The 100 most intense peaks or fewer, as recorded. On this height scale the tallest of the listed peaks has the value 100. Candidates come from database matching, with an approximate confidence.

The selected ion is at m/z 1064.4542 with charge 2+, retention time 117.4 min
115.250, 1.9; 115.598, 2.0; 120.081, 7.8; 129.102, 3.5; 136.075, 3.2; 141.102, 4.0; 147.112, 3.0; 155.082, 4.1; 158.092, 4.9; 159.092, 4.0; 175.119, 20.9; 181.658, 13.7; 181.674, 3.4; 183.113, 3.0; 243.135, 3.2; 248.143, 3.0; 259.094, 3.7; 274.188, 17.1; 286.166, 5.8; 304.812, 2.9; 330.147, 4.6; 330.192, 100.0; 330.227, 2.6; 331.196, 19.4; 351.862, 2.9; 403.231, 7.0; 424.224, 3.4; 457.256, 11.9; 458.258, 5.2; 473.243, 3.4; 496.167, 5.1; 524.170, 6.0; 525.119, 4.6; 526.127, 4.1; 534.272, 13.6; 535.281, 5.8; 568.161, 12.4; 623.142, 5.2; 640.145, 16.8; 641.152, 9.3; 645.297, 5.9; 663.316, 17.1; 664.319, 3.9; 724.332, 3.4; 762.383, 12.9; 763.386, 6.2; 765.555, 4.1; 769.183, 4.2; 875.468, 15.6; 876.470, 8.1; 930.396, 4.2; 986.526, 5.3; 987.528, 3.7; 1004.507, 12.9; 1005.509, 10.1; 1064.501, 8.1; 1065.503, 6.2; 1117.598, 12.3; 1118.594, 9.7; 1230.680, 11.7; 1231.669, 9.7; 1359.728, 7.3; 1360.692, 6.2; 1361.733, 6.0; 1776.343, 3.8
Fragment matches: y1 = 175.119; y2 = 274.188; y3 = 403.231; y4 = 534.272; y5 = 663.316; y6 = 762.383; y7 = 875.468; y8 = 1004.507; y9 = 1117.598; y10 = 1230.680; y11 = 1359.728; b5 = 525.119; b6 = 640.145; b7 = 769.183; y1-NH3 = 158.092; y5-H2O = 645.297; internal-EL = 243.135; internal-EE = 259.094; internal-LVEM = 473.243; b6 M+1 = 641.152; y5 M+1 = 664.319; y6 M+1 = 763.386; y7 M+1 = 876.470; y8 M+1 = 1005.509; y9 M+1 = 1118.594
Best hit: ADAVDDEELLELVEMEVR + an iron(III) ion in place of three protons (+52.911 Da) (site open) [high, 90%]
Protein match: Elongation factor Tu (tuf, P9WNN1); Species: Mycobacterium tuberculosis; Observed mass: 2126.894 Da

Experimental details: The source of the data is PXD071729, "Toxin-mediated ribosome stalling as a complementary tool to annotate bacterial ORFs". Organism(s): Mycobacterium tuberculosis H37Rv. The protease here was trypsin. Tandem mass spectra were obtained on Orbitrap Eclipse.